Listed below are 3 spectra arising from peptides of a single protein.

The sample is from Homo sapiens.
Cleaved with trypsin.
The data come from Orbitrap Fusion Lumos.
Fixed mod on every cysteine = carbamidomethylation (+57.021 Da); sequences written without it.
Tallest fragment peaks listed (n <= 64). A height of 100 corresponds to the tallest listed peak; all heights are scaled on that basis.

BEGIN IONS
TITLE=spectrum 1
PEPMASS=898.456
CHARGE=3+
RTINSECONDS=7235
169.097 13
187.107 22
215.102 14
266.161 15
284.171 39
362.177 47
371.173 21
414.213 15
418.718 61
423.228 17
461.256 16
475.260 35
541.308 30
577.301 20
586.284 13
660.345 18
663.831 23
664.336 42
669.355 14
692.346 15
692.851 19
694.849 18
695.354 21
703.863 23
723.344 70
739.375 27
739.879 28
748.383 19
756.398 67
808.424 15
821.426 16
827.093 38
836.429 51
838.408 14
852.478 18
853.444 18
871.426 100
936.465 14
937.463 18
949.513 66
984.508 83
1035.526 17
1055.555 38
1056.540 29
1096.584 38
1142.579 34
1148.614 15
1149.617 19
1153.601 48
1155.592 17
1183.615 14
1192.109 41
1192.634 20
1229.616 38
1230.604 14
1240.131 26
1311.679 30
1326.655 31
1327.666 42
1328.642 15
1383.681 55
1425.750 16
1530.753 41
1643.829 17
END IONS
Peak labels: y2 (284.17); y5 (541.31); y7 (756.40); y8 (871.43); y9 (984.51); y10 (1055.56); y11 (1142.58); y12 (1229.62); y13 (1326.66); y13++ (663.83); y14 (1383.68); y14++ (692.35); y15 (1530.75); y16 (1643.83); y23++ (1240.13); y23+++ (827.09); b2 (215.10); y2-H2O (266.16); y7-NH3 (739.38); a2 (187.11); internal YHL (414.21); internal PPEVY (586.28); internal PPEVYH (723.34); y14++ iso1 (692.85); y13 iso1 (1327.67)
Ranked matches:
* VDPPEVYHLLFGPSSALDSQSGLHK (very high, 99%)

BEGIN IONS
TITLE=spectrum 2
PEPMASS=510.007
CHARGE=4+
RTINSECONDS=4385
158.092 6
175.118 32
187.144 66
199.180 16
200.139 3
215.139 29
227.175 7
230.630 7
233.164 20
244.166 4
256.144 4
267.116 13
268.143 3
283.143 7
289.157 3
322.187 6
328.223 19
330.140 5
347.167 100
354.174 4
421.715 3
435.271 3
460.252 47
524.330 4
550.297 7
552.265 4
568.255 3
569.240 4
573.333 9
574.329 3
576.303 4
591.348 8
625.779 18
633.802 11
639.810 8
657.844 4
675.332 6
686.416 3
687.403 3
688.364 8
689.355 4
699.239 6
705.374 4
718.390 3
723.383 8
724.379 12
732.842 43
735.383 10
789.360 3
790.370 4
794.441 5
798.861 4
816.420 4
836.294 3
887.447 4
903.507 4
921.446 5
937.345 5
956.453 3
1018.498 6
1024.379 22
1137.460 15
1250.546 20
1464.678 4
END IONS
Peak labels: y1 (175.12); y3 (347.17); y4 (460.25); y4++ (230.63); y5 (573.33); y6 (688.36); y14++ (798.86); b2 (215.14); b3 (328.22); b8 (903.51); b11++ (639.81); b12++ (675.33); b13 (1464.68); b13++ (732.84); y1-NH3 (158.09); y3-NH3 (330.14); a2 (187.14); internal IL-CO (199.18); internal IL (227.18)
Ranked matches:
* TILLSTHHMDEADLLGDR (very high, 99%)

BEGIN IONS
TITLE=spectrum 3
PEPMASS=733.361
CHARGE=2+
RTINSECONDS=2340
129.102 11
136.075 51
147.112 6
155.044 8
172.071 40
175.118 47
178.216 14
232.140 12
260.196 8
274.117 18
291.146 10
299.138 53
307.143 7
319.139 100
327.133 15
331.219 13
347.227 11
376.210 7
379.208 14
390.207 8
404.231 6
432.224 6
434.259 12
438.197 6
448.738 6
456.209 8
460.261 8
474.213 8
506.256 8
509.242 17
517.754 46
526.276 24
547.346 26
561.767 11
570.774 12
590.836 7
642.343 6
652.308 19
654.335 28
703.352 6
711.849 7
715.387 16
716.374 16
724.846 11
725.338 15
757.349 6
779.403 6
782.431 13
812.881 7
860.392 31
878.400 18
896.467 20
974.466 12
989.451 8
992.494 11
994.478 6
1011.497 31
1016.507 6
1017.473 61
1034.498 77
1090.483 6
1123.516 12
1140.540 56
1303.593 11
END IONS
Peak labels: y1 (175.12); y2 (331.22); y3 (460.26); y5 (703.35); y8 (1034.50); y8++ (517.75); b2 (172.07); b3 (319.14); b4 (432.22); y6-NH3 (757.35); y8-NH3 (1017.47); y8-NH3++ (509.24); b2-NH3 (155.04); b8-NH3 (860.39); a3 (291.15); a4 (404.23); prec-NH3++ (724.85); imm(Y) (136.08)
Ranked matches:
* GNFIPYANEERR (very high, 99%)
Looks chimeric with: YYEDNKQFFGR [z=2] - y2 (232.14); b2 (327.13); y3 (379.21); y4 (526.28); y5 (654.34); y6 (782.43); y7 (896.47); y8 (1011.50); y9 (1140.54)

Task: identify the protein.
ATP-binding cassette sub-family A member 2 (ABCA2, Q9BZC7).